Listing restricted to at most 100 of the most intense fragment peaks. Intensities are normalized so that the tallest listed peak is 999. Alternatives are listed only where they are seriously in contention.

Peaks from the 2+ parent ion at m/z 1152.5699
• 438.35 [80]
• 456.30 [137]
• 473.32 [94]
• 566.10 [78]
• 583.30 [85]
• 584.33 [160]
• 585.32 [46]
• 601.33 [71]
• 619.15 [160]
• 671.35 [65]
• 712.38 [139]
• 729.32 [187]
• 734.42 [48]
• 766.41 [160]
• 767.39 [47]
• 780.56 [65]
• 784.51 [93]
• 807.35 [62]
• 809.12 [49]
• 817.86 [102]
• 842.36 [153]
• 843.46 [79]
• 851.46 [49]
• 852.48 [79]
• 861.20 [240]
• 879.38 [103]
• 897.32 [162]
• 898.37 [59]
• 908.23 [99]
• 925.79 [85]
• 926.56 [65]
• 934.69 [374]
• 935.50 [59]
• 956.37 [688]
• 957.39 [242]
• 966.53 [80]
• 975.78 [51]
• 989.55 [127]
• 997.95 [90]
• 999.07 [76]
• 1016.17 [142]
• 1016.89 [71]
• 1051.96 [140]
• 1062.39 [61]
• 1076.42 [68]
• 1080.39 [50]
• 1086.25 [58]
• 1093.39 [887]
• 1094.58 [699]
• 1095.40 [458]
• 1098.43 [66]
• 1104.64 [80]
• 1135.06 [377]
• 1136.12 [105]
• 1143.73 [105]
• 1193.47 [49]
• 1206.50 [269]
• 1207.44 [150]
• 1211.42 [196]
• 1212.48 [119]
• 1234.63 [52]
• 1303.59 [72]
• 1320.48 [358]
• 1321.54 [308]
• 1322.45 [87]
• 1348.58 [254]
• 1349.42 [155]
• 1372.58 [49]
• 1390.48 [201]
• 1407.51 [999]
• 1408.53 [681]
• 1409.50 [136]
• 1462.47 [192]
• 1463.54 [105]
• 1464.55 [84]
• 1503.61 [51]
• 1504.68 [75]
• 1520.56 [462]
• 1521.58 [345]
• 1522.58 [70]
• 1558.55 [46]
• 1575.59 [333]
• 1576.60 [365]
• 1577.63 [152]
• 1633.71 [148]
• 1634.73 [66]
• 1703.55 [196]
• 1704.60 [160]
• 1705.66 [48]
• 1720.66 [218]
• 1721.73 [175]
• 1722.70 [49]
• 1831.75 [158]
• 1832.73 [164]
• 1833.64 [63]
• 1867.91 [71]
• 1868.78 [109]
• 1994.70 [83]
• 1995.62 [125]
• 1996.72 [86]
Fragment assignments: 566.10 b5-H2O | 729.32 y5 | 842.36 y6 | 843.46 y6 isotope | 879.38 b8-H2O | 897.32 b8 | 898.37 b8 isotope | 934.69 y15++ | 956.37 y7 | 957.39 y7 isotope | 997.95 b17++ | 1076.42 y8-NH3 | 1080.39 b10-H2O | 1093.39 y8 | 1094.58 y8 isotope | 1098.43 b10 | 1193.47 b11-H2O | 1206.50 y9 | 1207.44 y9 isotope | 1211.42 b11 | 1212.48 b11 isotope | 1303.59 y10-NH3 | 1320.48 y10 | 1321.54 y10 isotope | 1348.58 b12 | 1349.42 b12 isotope | 1390.48 y11-NH3 | 1407.51 y11 | 1408.53 y11 isotope | 1462.47 b13 | 1463.54 b13 isotope | 1503.61 y12-NH3 | 1520.56 y12 | 1521.58 y12 isotope | 1558.55 b14-NH3 | 1575.59 b14 | 1576.60 b14 isotope | 1633.71 y13 | 1634.73 y13 isotope | 1720.66 y14 | 1721.73 y14 isotope | 1831.75 b16 | 1832.73 b16 isotope | 1867.91 y15 | 1994.70 b17 | 1995.62 b17 isotope
Best candidate: DSAYFSLLSNIHNIQQYYK (0.99)
Mods: none; Elemental formula: C106H154N26O32; Theoretical neutral mass: 2303.1222 Da; Precursor error: +1.3 ppm; Intensity explained: 66%; Bonds covered: 13 of 18; Order not shown by the fragments: D1-Y4, Y18-K19

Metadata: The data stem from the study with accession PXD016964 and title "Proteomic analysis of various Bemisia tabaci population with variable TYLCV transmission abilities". The analysed material came from Bemisia tabaci. Protease for the digest: trypsin. Which instrument? LTQ Orbitrap Velos. Low-resolution MS/MS; allow 0.5 m/z on fragment masses.